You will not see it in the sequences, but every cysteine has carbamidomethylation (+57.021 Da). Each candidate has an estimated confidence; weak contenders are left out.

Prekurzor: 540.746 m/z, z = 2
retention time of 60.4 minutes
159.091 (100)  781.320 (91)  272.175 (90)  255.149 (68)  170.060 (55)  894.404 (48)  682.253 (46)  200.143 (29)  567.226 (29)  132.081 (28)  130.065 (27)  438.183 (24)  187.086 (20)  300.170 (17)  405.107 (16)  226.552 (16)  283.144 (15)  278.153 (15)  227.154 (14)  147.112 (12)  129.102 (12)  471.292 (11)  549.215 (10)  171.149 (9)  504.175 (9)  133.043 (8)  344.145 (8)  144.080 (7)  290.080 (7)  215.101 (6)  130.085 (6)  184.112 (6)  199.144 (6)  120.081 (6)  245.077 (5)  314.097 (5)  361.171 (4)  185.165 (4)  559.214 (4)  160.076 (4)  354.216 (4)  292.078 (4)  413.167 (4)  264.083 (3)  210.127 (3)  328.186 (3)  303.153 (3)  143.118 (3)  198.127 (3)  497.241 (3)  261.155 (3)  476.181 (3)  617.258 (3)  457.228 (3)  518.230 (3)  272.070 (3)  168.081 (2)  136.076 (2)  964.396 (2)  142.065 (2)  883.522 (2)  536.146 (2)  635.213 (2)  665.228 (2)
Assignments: 129.102 -> y1-H2O, 130.085 -> y1-NH3, 133.043 -> Imm-C(cam), 147.112 -> y1, 159.091 -> Imm-W, 215.101 -> int VD, 245.077 -> int DE, 264.083 -> int CM-CO, 272.070 -> int EC-H2O, 272.175 -> a2, 278.153 -> y2, 290.080 -> int EC, 292.078 -> int CM, 300.170 -> b2, 328.186 -> int LVD, 344.145 -> int VDE, 405.107 -> int DEC, 438.183 -> y3, 457.228 -> int LVDE, 504.175 -> int VDEC, 536.146 -> int DECM, 549.215 -> y4-H2O, 567.226 -> y4, 665.228 -> y5-NH3, 682.253 -> y5, 781.320 -> y6, 894.404 -> y7
Best hit: WLVDECMK
Certainty: 99%
Alternative assignments: none
Modified residues: only the fixed ones | Chemical formula: C47H73N11O14S2 | Monoisotopic mass: 1079.4780 Da | Share of listed intensity explained: 60% | Cleavages seen: 7 of 7 | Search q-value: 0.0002 | Source protein: Ornithine carbamoyltransferase (argF, A0ABX5QQI8) | Organism: Fervidobacterium changbaicum | Order not fixed by the main ion series: none

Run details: Sample origin: Fervidobacterium changbaicum. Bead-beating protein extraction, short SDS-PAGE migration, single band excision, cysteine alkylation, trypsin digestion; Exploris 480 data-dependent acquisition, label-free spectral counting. Experimental condition: strain: CBS-1; genome: CP026721. The protease here was trypsin. The instrument was Orbitrap Exploris 480.